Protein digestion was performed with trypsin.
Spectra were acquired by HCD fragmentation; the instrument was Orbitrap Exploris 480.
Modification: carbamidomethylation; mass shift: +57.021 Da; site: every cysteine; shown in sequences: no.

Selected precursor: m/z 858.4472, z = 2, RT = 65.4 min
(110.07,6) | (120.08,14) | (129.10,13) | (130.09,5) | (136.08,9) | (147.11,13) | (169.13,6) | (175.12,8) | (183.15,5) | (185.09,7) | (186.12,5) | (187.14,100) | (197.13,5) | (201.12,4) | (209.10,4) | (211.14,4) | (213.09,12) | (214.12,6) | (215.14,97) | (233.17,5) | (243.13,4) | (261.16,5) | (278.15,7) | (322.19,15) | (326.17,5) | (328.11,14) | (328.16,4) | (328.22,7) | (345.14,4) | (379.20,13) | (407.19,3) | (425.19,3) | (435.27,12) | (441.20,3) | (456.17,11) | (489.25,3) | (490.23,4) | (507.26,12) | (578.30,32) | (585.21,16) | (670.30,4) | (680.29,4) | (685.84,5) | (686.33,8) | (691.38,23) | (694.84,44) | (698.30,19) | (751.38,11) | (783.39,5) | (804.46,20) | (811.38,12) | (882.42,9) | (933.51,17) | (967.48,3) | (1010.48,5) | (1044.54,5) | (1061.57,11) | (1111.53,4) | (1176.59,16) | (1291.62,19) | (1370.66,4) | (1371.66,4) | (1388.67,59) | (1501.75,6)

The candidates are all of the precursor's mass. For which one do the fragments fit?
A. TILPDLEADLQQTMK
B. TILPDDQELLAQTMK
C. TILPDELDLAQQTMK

Best fit: B

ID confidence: firm, 99%
Fragment matches:
129.10 → y1-H2O
130.09 → y1-NH3
147.11 → y1
183.15 → internal LP-CO
185.09 → internal PD-CO
187.14 → a2
197.13 → b2-H2O
211.14 → internal LP
213.09 → internal PD
215.14 → b2
243.13 → internal EL
278.15 → y2
326.17 → internal LPD
328.11 → internal PDD
328.22 → b3
379.20 → y3
441.20 → internal LPDD
456.17 → internal PDDQ
489.25 → y4-H2O
490.23 → y4-NH3
507.26 → y4
578.30 → y5
585.21 → internal PDDQE
685.84 → y12-H2O++
686.33 → y12-NH3++
691.38 → y6
694.84 → y12++
698.30 → internal PDDQEL
751.38 → y13++
783.39 → b7
804.46 → y7
933.51 → y8
1044.54 → y9-NH3
1061.57 → y9
1176.59 → y10
1291.62 → y11
1370.66 → y12-H2O
1371.66 → y12-NH3
1388.67 → y12
1501.75 → y13